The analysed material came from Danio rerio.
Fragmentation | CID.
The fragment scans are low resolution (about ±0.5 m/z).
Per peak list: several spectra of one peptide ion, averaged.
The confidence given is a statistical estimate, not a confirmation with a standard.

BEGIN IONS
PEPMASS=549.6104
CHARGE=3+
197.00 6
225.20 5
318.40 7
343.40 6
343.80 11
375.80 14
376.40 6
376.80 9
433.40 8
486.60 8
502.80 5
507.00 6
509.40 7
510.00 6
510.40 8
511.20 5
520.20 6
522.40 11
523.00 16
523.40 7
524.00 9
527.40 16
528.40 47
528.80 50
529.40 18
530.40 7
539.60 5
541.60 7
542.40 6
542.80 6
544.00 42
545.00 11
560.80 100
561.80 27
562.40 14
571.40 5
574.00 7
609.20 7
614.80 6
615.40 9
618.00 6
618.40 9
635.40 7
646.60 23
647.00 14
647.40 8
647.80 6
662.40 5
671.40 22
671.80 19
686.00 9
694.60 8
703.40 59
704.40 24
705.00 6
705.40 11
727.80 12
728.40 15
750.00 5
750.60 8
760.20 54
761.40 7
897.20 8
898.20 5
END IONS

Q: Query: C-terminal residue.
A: Arginine [R].

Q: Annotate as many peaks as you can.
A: 635.40 is y5, 375.80 is y6^2 +D, 433.40 is y7^2 +D, 560.80 is y10^2 +PSA, 646.60 is y12^2 +GD, 703.40 is y13^2 +L, 760.20 is y14^2 +I, 527.40 is b5, 225.20 is b2-NH3, 509.40 is b5-H2O, 618.40 is y11^2 or y5-NH3, 544.00 is prec-H2O^3

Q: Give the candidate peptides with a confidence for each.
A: KILGDPSADDM(+15.99)ANKR, 99%